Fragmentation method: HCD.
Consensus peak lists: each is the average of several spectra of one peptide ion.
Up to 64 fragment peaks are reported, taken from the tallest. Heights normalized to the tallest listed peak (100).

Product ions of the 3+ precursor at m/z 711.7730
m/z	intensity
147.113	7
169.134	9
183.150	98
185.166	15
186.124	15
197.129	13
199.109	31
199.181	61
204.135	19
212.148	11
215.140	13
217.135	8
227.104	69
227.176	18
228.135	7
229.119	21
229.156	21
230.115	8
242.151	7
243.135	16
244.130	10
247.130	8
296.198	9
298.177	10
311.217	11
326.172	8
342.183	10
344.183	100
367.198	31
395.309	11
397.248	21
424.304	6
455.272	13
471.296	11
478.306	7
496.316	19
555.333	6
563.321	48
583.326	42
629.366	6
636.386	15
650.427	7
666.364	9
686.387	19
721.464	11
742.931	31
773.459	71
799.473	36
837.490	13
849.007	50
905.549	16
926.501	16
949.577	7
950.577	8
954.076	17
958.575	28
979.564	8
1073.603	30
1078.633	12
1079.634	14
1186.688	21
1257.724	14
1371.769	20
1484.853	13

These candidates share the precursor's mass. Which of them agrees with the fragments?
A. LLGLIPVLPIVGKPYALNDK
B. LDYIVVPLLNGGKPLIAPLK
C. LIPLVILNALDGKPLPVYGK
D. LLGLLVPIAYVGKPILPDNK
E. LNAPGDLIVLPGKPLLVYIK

Answer: C
Ion matches (b and y): 3 for A, 2 for B, 19 for C, 3 for D and 2 for E.

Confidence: very high, 99%
Peak identities: y1 147.11; int PV-CO 169.13; y2-H2O 186.12; int PV 197.13; a2 199.18; y2 204.14; b2 227.18; int LN 228.14; int LD 229.12; y3 367.20; y5 563.32; y12++ 629.37; y18+++ 636.39; int PLVILN 650.43; y13++ 686.39; y14++ 742.93; y7 773.46; y15++ 799.47; y16++ 849.01; y17++ 905.55; y18++ 954.08; y9 958.58; y10 1073.60; y11 1186.69; y12 1257.72; y13 1371.77; y14 1484.85